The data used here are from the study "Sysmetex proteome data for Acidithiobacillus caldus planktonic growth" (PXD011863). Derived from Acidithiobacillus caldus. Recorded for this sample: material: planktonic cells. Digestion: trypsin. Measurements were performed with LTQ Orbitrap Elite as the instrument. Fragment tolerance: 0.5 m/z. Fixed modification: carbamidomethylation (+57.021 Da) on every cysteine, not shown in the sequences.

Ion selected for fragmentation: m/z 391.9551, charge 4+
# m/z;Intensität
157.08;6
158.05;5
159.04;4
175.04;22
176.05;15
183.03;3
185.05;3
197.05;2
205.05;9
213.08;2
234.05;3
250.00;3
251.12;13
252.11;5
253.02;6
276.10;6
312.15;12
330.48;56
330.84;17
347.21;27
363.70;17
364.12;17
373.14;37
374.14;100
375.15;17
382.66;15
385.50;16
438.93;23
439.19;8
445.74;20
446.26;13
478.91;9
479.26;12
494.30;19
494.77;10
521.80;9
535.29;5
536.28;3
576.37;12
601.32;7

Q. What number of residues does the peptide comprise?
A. Peptide length = 14 residues.

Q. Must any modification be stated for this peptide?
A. The answer is no.

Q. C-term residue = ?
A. The residue is arginine (R).

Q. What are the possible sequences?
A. IHIPDAHGDLSPHR (0.99)

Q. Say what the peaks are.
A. 175.04 y1 | 205.05 y3^2 | 251.12 b2 | 312.15 y2 | 330.48 y9^3 | 364.12 b3 | 478.91 b9^2 | 535.29 b10^2 | 576.37 b5 | 601.32 y11^2

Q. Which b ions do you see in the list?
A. b2, b3, b5, b9 and b10.

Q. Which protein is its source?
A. Carboxysome shell carbonic anhydrase (BAE27_10685, A0A1E7YL72), residues 315 to 328; it is shared, with other genes numbering 1.

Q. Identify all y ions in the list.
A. y1, y2, y3, y9 and y11.